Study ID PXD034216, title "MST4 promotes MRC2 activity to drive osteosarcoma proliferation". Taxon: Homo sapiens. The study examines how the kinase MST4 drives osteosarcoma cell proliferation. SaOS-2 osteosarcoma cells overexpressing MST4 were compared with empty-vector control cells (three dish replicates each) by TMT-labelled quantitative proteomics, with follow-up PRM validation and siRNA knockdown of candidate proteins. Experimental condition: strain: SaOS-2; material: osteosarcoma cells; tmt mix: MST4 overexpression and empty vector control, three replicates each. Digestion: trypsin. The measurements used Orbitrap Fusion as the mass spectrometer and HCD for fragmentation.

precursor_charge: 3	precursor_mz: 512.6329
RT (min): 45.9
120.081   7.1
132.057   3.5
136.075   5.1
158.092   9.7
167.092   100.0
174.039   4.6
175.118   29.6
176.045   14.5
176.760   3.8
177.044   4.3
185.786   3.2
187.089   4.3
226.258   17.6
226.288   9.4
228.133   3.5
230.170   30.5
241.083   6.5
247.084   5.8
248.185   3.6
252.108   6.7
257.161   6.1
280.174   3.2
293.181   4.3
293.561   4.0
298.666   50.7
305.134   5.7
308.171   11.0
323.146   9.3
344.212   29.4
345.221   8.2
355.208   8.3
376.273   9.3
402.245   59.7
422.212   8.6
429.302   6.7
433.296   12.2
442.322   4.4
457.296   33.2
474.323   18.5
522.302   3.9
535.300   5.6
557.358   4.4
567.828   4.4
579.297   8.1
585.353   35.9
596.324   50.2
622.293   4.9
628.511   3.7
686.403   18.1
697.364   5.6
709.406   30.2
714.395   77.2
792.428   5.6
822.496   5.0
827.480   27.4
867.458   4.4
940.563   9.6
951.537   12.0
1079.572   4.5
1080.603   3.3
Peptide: [TMT6plex]-NLQEILH[Carbamidomethyl]GAVR
ID confidence: 90%
Modifications: a TMT 6/10/11-plex tag on the N-terminus and carbamidomethylation on H7; Intensity explained: 68%; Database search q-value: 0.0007; Protein match: Epidermal growth factor receptor (EGFR, P00533); Protein positions: 139-149; Protein's organism: Homo sapiens; Observed mass: 1534.877 Da
Annotated peaks: 714.395 -> b4, 402.245 -> y4, 298.666 -> y5^2, 596.324 -> y5, 585.353 -> b3, 457.296 -> b2, 230.170 -> cleaved tag, 709.406 -> y6, 175.118 -> y1, 344.212 -> b1, 827.480 -> b5, 686.403 -> a4, 951.537 -> y8, 308.171 -> int LH[Carbamidomethyl], 158.092 -> y1-17, 940.563 -> b6, 323.146 -> int H[Carbamidomethyl]GA, 422.212 -> int H[Carbamidomethyl]GAV, 355.208 -> y6^2, 345.221 -> y3, 579.297 -> y5-17, 429.302 -> a2, 252.108 -> int H[Carbamidomethyl]G, 257.161 -> y2-17, 697.364 -> b4-17, 822.496 -> y7, 567.828 -> b7^2, 557.358 -> a3, 228.133 -> int GAV, 280.174 -> int LH[Carbamidomethyl]-28